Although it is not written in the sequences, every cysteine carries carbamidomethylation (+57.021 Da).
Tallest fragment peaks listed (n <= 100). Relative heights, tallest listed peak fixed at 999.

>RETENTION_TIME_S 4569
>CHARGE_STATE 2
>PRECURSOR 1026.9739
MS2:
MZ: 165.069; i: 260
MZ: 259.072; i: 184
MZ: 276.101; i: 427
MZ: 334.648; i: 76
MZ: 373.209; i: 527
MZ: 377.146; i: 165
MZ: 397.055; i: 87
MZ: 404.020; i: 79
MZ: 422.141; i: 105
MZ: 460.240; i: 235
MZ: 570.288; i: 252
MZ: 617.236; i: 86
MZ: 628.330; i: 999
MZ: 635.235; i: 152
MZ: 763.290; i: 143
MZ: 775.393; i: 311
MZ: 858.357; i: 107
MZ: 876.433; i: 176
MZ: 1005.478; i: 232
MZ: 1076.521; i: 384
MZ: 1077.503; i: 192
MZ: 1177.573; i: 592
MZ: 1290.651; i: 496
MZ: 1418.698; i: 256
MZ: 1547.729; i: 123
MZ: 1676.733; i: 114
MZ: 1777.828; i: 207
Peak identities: 373.209 [y3+] | 460.240 [y4+] | 628.330 [y6+] | 775.393 [y7+] | 876.433 [y8+] | 1005.478 [y9+] | 1076.521 [y10+] | 1177.573 [y11+] | 1290.651 [y12+] | 1418.698 [y13+] | 1547.729 [y14+] | 276.101 [b2+] | 377.146 [b3+] | 635.235 [b5+] | 763.290 [b6+] | 1777.828 [b16+] | 259.072 [b2-NH3+] | 858.357 [b7-H2O+]
Peptide call: M[Oxidation]QTEEQLTAETFPASPEK
Confidence: firm
Modifications: oxidation on M1 | Calculated mass: 2051.9358 Da | Error: -1.2 ppm | Intensity explained: 82% | Source protein: Cytochrome c oxidase, subunit III (BATR1942_05230, A0ABN3Z823) | Residues: 1-18 | Neutral mass: 2051.933 Da

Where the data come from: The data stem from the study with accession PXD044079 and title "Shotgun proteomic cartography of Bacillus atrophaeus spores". Biological source: Bacillus atrophaeus ATCC 9372. Conditions of this sample: strain: ATCC 9372; material: spores; extract: SDS-PAGE single band, trypsin digest. Protease: trypsin. Spectra were acquired on Q Exactive HF.